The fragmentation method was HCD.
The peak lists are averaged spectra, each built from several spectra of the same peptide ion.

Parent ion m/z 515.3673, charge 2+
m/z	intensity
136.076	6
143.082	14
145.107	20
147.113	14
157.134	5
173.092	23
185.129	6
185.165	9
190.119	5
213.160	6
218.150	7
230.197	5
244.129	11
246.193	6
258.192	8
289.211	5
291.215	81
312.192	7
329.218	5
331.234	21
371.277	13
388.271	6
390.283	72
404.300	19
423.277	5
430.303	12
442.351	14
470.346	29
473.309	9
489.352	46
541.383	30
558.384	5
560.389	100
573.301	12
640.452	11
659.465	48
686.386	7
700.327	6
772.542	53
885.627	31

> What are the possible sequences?
  [+144.1021]-ILVAVVK[+144.1021] | 99%

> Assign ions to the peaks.
291.22 → y1
390.28 → y2
489.35 → y3
560.39 → y4
772.54 → y6
258.19 → b1
371.28 → b2
470.35 → b3
541.38 → b4
640.45 → b5
230.20 → a1
442.35 → a3
185.17 → LV-CO internal
213.16 → LV internal
145.11 → tag ion

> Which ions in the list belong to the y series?
y1, y2, y3, y4 and y6.

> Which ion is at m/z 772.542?
m/z: 772.542 | Ion: y6 | Description: the last 6 residues (LVAVVK), charge 1+

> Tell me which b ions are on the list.
b1, b2, b3, b4 and b5.